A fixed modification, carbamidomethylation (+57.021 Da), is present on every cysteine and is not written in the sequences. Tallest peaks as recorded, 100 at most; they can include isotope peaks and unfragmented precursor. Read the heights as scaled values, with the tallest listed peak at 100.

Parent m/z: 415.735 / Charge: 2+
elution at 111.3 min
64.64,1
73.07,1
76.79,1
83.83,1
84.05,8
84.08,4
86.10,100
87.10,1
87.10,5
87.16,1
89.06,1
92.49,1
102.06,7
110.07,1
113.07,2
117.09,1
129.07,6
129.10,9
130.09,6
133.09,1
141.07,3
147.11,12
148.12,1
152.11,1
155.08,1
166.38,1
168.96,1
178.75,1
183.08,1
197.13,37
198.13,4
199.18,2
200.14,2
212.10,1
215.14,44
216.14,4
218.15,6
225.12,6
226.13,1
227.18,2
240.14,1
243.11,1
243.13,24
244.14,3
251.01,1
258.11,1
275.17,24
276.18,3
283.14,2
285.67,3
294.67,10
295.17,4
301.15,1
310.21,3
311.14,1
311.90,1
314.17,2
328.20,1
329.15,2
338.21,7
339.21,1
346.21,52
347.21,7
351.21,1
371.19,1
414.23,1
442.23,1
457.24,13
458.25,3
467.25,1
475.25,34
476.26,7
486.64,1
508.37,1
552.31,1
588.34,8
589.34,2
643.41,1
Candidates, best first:
1. ELLEAGAK - very high
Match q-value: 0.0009; Residues the ladder does not order: none
Annotated peaks:
- 86.10: imm L/I
- 346.21: y4+
- 215.14: a2+
- 475.25: y5+
- 243.13: b2+
- 275.17: y3+
- 457.24: y5-H2O+
- 147.11: y1+
- 294.67: y6++
- 129.10: y1-H2O+
- 588.34: y6+
- 84.05: imm E-H2O
- 347.21: y4+ 13C
- 338.21: b3-H2O+
- 476.26: y5+ 13C
- 102.06: a1+
- 218.15: y2+
- 130.09: y1-NH3+
- 225.12: b2-H2O+
- 129.07: int(AG)
- 87.10: imm L/I 13C
- 295.17: y6++ 13C
- 84.08: imm K-NH3
- 216.14: a2+ 13C
- 285.67: y6-H2O++
- 276.18: y3+ 13C
- 244.14: b2+ 13C
- 458.25: y5-H2O+ 13C
- 314.17: int(LEA)
- 199.18: int(LL-CO)
- 589.34: y6+ 13C
- 227.18: int(LL)
- 200.14: y2-H2O+
- 329.15: int(EAGA)
- 258.11: int(EAG)
- 351.21: y7++
- 339.21: b3-H2O+ 13C
- 467.25: b4-H2O+
- 226.13: b2-H2O+ 13C
- 371.19: int(LEAG)
- 328.20: y4-H2O+
- 148.12: y1+ 13C

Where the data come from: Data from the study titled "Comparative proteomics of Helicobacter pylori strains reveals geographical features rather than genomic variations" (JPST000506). The protease used was trypsin.